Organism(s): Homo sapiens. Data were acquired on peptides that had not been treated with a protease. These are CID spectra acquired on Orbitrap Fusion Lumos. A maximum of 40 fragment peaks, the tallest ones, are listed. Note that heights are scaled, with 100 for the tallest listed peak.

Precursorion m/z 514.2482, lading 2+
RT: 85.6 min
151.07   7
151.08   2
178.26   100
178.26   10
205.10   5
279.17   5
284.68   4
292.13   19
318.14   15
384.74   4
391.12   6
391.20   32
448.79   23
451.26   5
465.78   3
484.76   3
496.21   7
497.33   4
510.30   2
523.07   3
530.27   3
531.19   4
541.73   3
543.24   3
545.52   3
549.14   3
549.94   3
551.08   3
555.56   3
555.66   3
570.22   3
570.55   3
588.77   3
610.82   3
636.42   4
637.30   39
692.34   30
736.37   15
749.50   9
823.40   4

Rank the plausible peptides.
{"STFPGFVSW": 0.99}

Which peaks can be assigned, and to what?
205.10 -> y1+, 292.13 -> y2+, 391.20 -> y3+, 692.34 -> y6+, 637.30 -> b6+, 736.37 -> b7+, 823.40 -> b8+, 318.14 -> b3-H2O+

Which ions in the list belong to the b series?
b6, b7 and b8.

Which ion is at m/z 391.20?
The m/z 391.20 peak is y3+, meaning the last 3 residues (VSW), charge 1+.

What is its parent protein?
Caspase-9 (CASP9, P55211), residues 346 to 354.

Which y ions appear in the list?
y1, y2, y3 and y6.